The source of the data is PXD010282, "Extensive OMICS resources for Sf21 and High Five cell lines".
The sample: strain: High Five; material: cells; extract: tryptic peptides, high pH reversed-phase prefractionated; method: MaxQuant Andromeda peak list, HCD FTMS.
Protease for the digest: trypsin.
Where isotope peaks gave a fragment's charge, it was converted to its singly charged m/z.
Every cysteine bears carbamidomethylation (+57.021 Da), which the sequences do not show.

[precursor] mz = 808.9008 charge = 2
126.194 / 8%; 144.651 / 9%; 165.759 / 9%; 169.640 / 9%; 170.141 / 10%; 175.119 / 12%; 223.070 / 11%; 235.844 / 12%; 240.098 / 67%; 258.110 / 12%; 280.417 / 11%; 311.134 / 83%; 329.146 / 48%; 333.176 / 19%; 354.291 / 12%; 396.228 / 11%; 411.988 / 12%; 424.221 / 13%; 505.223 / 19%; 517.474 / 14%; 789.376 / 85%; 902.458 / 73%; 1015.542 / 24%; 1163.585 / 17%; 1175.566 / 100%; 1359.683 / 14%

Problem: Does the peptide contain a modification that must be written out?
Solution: Nope.

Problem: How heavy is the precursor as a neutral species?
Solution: The expression (m/z − 1.00728) × 2 evaluates to 1615.787 Da.

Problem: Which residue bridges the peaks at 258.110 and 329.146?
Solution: It works out to 71.036, which fits alanine (A) (residue mass 71.037).

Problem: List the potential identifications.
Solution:
1. EQALCILGNIGDGEK (99%)

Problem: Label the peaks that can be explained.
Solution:
240.098 b2-H2O
258.110 b2
311.134 b3-H2O
329.146 b3
333.176 y3
424.221 b4-H2O
505.223 y5
789.376 y8
902.458 y9
1015.542 y10
1175.566 y11
1359.683 y13